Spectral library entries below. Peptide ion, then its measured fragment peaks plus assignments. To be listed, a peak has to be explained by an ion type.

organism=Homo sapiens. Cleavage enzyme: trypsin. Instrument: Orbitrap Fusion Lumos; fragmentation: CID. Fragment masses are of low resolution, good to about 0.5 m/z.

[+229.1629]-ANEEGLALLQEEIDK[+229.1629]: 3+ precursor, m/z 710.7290
376.36 ; intensité 46 [y1]
377.32 ; intensité 10 [y1 M+1]
458.06 ; intensité 31 [b7^2]
473.37 ; intensité 11 [y2-H2O]
491.38 ; intensité 100 [y2]
492.39 ; intensité 28 [y2 M+1]
496.08 ; intensité 7 [y6^2]
514.66 ; intensité 64 [b8^2]
552.59 ; intensité 6 [y7^2]
571.25 ; intensité 67 [b9^2]
586.46 ; intensité 9 [y3-H2O]
604.47 ; intensité 42 [y3]
605.48 ; intensité 17 [y3 M+1]
673.52 ; intensité 7 [b4]
699.37 ; intensité 24 [b11^2]
730.47 ; intensité 5 [b5]
733.54 ; intensité 29 [y4]
734.53 ; intensité 17 [y4 M+1]
763.89 ; intensité 18 [b12^2]
843.53 ; intensité 18 [b6]
862.54 ; intensité 22 [y5]
863.53 ; intensité 14 [y5 M+1]
914.56 ; intensité 31 [b7]
973.57 ; intensité 5 [y6-NH3]
990.65 ; intensité 14 [y6]
991.58 ; intensité 11 [y6 M+1]
1027.64 ; intensité 32 [b8]
1140.72 ; intensité 24 [b9]
1268.78 ; intensité 6 [b10]
1269.77 ; intensité 12 [y9-H2O]
ID confidence: 0.99

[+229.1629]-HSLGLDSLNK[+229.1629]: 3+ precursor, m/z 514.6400
302.30 ; intensité 3 [y3^2]
312.95 ; intensité 4 [b4^2]
345.78 ; intensité 3 [y4^2]
369.34 ; intensité 7 [b5^2]
376.34 ; intensité 19 [y1]
377.38 ; intensité 1 [y1 M+1]
403.40 ; intensité 4 [y5^2]
426.85 ; intensité 38 [b6^2]
461.34 ; intensité 84 [b7-H2O^2]
470.35 ; intensité 57 [b7^2]
473.35 ; intensité 8 [y2-NH3]
488.46 ; intensité 2 [y7^2]
490.41 ; intensité 100 [y2]
491.37 ; intensité 6 [y2 M+1]
508.79 ; intensité 30 [prec-H2O^3]
517.84 ; intensité 3 [b8-H2O^2]
526.86 ; intensité 16 [b8^2]
567.35 ; intensité 6 [b3]
574.93 ; intensité 6 [b9-H2O^2]
583.98 ; intensité 30 [b9^2]
586.44 ; intensité 3 [y3-NH3]
603.43 ; intensité 10 [y3]
604.30 ; intensité 1 [y3 M+1]
624.48 ; intensité 5 [b4]
690.49 ; intensité 10 [y4]
737.55 ; intensité 6 [b5]
805.49 ; intensité 5 [y5]
852.57 ; intensité 5 [b6]
921.57 ; intensité 3 [b7-H2O]
939.56 ; intensité 3 [b7]
ID confidence: 0.99

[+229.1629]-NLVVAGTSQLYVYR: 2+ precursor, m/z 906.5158
316.26 ; intensité 9 [a1]
344.27 ; intensité 50 [b1]
429.36 ; intensité 33 [a2]
457.30 ; intensité 67 [b2]
458.32 ; intensité 26 [b2 M+1]
528.40 ; intensité 11 [a3]
556.35 ; intensité 100 [b3]
557.36 ; intensité 47 [b3 M+1]
600.36 ; intensité 10 [y4]
655.50 ; intensité 70 [b4]
656.48 ; intensité 39 [b4 M+1]
726.53 ; intensité 43 [b5]
783.56 ; intensité 14 [b6]
884.79 ; intensité 23 [b7]
898.40 ; intensité 51 [prec-NH3^2]
928.52 ; intensité 13 [y7]
1086.65 ; intensité 48 [y9]
1099.68 ; intensité 9 [b9]
1157.75 ; intensité 71 [y10]
1212.71 ; intensité 9 [b10]
1256.78 ; intensité 66 [y11]
1355.78 ; intensité 21 [y12]
1468.86 ; intensité 10 [y13]
ID confidence: 0.99

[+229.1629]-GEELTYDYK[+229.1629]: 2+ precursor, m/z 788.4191
376.30 ; intensité 8 [y1]
388.23 ; intensité 4 [a2]
416.29 ; intensité 8 [b2]
517.35 ; intensité 4 [a3]
539.41 ; intensité 90 [y2]
540.39 ; intensité 2 [y2 M+1]
545.34 ; intensité 17 [b3]
654.41 ; intensité 9 [y3]
658.42 ; intensité 12 [b4]
741.39 ; intensité 3 [b5-H2O]
759.48 ; intensité 9 [b5]
779.47 ; intensité 12 [prec-H2O^2]
817.50 ; intensité 8 [y4]
904.57 ; intensité 3 [b6-H2O]
918.60 ; intensité 15 [y5]
922.54 ; intensité 5 [b6]
1019.56 ; intensité 3 [b7-H2O]
1031.68 ; intensité 15 [y6]
1037.62 ; intensité 100 [b7]
1142.67 ; intensité 2 [y7-H2O]
1160.71 ; intensité 9 [y7]
1200.66 ; intensité 6 [b8]
1289.77 ; intensité 2 [y8]
ID confidence: 0.99

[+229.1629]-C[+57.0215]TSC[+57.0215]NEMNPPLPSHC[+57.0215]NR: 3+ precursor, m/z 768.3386
449.27 ; intensité 3 [y3]
539.57 ; intensité 100 [y9^2]
578.41 ; intensité 3 [b3]
586.31 ; intensité 2 [y4]
596.57 ; intensité 11 [y10^2]
661.99 ; intensité 4 [y11^2]
738.48 ; intensité 65 [b4]
852.41 ; intensité 4 [b5]
980.55 ; intensité 16 [y8]
981.53 ; intensité 25 [b6]
982.48 ; intensité 13 [b6 M+1]
1077.57 ; intensité 20 [y9]
1112.53 ; intensité 10 [b7]
1113.53 ; intensité 7 [b7 M+1]
1191.62 ; intensité 3 [y10]
1209.59 ; intensité 5 [b8-NH3]
1226.58 ; intensité 27 [b8]
ID confidence: 0.99

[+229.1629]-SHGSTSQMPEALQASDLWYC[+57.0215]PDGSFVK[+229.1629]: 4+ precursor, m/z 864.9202
376.32 ; intensité 60 [y1]
377.29 ; intensité 14 [y1 M+1]
457.98 ; intensité 18 [b7^2]
475.42 ; intensité 61 [y2]
476.37 ; intensité 24 [y2 M+1]
490.02 ; intensité 52 [y7^2]
523.23 ; intensité 33 [b8^2]
569.83 ; intensité 21 [y8^2]
622.49 ; intensité 36 [y3]
623.48 ; intensité 16 [y3 M+1]
672.07 ; intensité 25 [b11^2]
728.64 ; intensité 36 [b12^2]
744.59 ; intensité 15 [y10^2]
766.39 ; intensité 20 [y5]
792.69 ; intensité 32 [b13^2]
929.25 ; intensité 37 [b16^2]
960.59 ; intensité 11 [y7-H2O]
978.65 ; intensité 91 [y7]
979.64 ; intensité 72 [y7 M+1]
985.82 ; intensité 100 [b17^2]
1028.54 ; intensité 83 [b8-NH3]
1078.85 ; intensité 91 [b18^2]
1138.67 ; intensité 31 [y8]
1160.46 ; intensité 78 [b19^2]
1240.48 ; intensité 79 [b20^2]
1301.70 ; intensité 14 [y9]
1302.72 ; intensité 11 [y9 M+1]
ID confidence: 0.99